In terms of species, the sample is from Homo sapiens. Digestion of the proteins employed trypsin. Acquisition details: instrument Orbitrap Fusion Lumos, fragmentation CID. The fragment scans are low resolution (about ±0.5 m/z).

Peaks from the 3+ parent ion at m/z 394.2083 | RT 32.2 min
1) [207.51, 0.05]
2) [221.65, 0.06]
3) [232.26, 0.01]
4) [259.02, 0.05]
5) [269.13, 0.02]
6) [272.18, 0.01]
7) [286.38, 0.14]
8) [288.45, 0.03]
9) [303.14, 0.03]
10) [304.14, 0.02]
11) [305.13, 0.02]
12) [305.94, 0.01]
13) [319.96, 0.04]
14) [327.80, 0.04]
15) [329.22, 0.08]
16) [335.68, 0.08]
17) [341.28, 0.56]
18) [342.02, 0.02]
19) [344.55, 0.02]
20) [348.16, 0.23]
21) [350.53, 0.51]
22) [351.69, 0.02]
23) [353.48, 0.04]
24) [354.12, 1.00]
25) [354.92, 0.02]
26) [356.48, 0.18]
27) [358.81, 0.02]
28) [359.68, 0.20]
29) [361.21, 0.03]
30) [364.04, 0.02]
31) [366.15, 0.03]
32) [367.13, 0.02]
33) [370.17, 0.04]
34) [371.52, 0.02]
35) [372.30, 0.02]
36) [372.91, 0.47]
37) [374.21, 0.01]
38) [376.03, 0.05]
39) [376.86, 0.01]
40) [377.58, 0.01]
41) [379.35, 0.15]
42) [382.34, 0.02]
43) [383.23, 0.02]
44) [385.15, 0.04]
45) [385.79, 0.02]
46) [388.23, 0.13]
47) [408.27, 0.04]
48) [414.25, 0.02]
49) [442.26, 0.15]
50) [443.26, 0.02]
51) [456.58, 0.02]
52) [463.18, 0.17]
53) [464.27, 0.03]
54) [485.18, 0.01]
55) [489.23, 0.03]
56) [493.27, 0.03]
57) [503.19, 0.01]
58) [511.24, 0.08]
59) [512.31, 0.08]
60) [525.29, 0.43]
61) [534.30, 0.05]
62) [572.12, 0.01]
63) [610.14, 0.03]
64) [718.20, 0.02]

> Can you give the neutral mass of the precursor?
1179.603 Da, obtained as 3 × (m/z − 1.00728).

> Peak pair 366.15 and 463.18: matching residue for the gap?
Subtraction gives 97.03, which matches the residue mass of proline (P) (97.05).

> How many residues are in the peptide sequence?
7 residues in total.

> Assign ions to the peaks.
{"350.53": "b_6+++", "525.29": "b_6++", "348.16": "y_3-H2O", "359.68": "b_3++", "463.18": "y_4", "442.26": "b_1", "286.38": "b_2++", "388.23": "parent-H2O+++", "370.17": "y_6++", "408.27": "b_4++", "464.27": "y_4 13C", "366.15": "y_3", "443.26": "b_1 13C"}

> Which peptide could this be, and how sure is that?
(+304.21)-HEM(+15.99)PPHI (confidence 98%)

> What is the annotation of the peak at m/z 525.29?
m/z 525.29 is assigned as b_6++, that is, the first 6 residues (HEMPPH), charge 2+.